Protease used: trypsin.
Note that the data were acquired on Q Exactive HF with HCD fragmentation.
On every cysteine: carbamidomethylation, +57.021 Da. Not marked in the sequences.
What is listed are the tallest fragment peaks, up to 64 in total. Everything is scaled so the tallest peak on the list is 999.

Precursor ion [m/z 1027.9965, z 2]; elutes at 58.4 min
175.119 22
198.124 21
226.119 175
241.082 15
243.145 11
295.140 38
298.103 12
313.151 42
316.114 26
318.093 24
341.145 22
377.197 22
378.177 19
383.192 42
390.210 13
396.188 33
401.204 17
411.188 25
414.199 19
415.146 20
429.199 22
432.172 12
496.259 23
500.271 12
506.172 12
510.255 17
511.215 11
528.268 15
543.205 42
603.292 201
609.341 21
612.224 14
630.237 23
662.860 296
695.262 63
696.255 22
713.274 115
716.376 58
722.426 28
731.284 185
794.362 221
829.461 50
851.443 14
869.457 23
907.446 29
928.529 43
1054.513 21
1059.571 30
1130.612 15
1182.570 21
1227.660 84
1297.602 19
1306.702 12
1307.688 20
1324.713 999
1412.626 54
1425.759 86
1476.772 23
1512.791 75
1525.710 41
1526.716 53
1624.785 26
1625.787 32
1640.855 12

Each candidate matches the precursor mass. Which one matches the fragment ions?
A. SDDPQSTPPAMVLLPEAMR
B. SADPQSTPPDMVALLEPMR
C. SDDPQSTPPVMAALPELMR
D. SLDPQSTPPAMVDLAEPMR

Best fit: A
b and y ions matched to peaks: 20 for A, 4 for B, 15 for C and 3 for D.

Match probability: 0.99
Labelled peaks:
- y1, 175.12
- int PQ-CO, 198.12
- int PQ, 226.12
- int PQS-H2O, 295.14
- int PQS, 313.15
- b3, 318.09
- int DPQ, 341.15
- y3, 377.20
- int STPP, 383.19
- int PQST, 414.20
- b4, 415.15
- int PPAMV, 496.26
- b5, 543.21
- y5, 603.29
- int PPAMVL, 609.34
- b6-H2O, 612.22
- b6, 630.24
- y12++, 662.86
- b7-H2O, 713.27
- y6, 716.38
- b7, 731.28
- y7, 829.46
- y16++, 869.46
- y8, 928.53
- y9, 1059.57
- y10, 1130.61
- y11, 1227.66
- y12-H2O, 1306.70
- y12-NH3, 1307.69
- y12, 1324.71
- y13, 1425.76
- y14, 1512.79
- y15, 1640.86